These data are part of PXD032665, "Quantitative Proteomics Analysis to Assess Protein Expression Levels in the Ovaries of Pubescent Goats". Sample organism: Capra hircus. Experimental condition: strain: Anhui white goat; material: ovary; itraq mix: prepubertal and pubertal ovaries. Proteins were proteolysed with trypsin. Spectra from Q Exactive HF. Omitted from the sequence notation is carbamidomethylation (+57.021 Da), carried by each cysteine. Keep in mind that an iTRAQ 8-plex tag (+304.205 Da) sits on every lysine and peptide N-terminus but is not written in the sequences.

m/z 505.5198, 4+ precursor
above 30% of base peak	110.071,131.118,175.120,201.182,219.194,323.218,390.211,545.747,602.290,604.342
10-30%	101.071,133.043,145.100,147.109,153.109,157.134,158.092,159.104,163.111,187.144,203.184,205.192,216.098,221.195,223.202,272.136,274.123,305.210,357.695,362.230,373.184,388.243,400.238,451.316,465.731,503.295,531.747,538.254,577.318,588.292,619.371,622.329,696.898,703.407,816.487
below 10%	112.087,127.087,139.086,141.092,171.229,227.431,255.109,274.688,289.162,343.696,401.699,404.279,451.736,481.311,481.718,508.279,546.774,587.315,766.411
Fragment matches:
- 175.120: y1 +R
- 289.162: y2 +N
- 390.211: y3 +T
- 503.295: y4 +I
- 604.342: y5 +T
- 703.407: y6 +V
- 816.487: y7 +L
- 538.254: b7++
- 602.290: b8++ +Q
- 158.092: y1-NH3
- 272.136: y2-NH3
- 373.184: y3-NH3
- 587.315: y5-NH3
- 343.696: y6-NH3++
- 400.238: y7-NH3++
- 101.071: immonium Q
- 110.071: immonium H
- 112.087: immonium R-NH3
- 133.043: immonium C(cam)
ID: LCTDHGSQLVTITNR (99%)
Monoisotopic mass: 2018.0522 Da | Explained intensity: 41% | Stretches of unproven order: L1-S7